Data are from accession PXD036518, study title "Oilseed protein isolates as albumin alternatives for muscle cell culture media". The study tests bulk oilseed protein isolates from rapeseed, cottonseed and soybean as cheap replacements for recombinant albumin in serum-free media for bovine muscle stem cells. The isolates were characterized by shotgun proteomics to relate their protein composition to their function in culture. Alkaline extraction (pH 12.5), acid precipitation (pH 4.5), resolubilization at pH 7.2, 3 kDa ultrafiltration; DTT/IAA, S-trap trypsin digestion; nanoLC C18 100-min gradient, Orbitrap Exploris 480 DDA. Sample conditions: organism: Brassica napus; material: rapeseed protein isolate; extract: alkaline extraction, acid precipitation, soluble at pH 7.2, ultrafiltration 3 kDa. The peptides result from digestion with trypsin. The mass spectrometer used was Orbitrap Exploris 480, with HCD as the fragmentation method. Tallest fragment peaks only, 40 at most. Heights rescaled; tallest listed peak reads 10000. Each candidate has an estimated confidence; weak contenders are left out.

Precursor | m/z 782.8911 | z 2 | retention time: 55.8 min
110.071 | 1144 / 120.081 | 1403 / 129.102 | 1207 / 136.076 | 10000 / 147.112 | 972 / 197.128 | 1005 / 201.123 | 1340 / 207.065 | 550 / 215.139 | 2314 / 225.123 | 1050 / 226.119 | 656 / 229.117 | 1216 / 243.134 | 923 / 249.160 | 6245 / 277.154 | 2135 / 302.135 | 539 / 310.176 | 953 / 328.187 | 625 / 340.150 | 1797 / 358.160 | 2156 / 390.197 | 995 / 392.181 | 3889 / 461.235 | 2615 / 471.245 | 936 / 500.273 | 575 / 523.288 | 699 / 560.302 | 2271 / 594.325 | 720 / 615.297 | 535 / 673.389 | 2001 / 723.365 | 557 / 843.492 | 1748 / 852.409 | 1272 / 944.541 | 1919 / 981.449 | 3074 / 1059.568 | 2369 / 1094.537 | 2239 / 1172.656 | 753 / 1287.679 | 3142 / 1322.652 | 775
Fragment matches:
  129.102 y_1-18
  136.076 imm Y
  147.112 y_1
  201.123 int(LD-28)
  215.139 a_2
  225.123 b_2-18
  229.117 int(LD)
  243.134 b_2
  310.176 y_2
  340.150 b_3-18
  358.160 b_3
  471.245 b_4
  523.288 y_4
  594.325 y_5
  723.365 y_6
  852.409 y_7
  981.449 y_8
  1094.537 y_9
  1322.652 y_11
Call: ELDLLEEEANVYK
Reliability: secure
Modified residues: none | Molecular formula: C69H109N15O26 | Monoisotopic mass: 1563.7668 Da | Mass error: +0.5 ppm | Explained intensity: 48% | Cleavages seen: 10 of 12 | Residues the ladder does not order: E1-L2, N10-V11